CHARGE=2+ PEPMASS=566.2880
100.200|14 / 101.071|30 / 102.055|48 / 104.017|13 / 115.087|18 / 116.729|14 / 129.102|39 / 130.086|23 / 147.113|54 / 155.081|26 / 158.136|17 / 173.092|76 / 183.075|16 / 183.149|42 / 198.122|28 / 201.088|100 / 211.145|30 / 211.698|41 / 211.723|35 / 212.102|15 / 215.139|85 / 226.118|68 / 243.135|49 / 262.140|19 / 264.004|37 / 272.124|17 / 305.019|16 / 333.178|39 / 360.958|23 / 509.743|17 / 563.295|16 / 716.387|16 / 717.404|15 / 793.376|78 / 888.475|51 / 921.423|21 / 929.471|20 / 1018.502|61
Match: LPQTEMVADK (prob. 99%)
Modifications: none
Chemical formula: C48H82N12O17S
Monoisotopic mass: 1130.5642 Da
Precursor error: -2.4 ppm
Protein match: Chaperone protein HtpG (htpG, P46208)
Species: Bacillus subtilis
Measured neutral mass: 1130.561 Da
Residues whose order the peaks leave open: T4-V7
Peak annotations: 793.376 y7+, 1018.502 y9+, 147.113 y1+, 102.055 immonium E, 183.149 a2+, 129.102 y1-H2O+, 333.178 y3+, 211.145 b2+, 101.071 immonium Q, 130.086 y1-NH3+, 921.423 y8+, 262.140 y2+, 509.743 y9++

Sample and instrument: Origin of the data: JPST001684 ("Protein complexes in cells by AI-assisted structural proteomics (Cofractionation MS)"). Source organism: Bacillus subtilis subsp. subtilis str. 168. Recorded for this sample: strain: 168. The protein sample was treated with trypsin for digestion. The mass spectrometer was Q Exactive.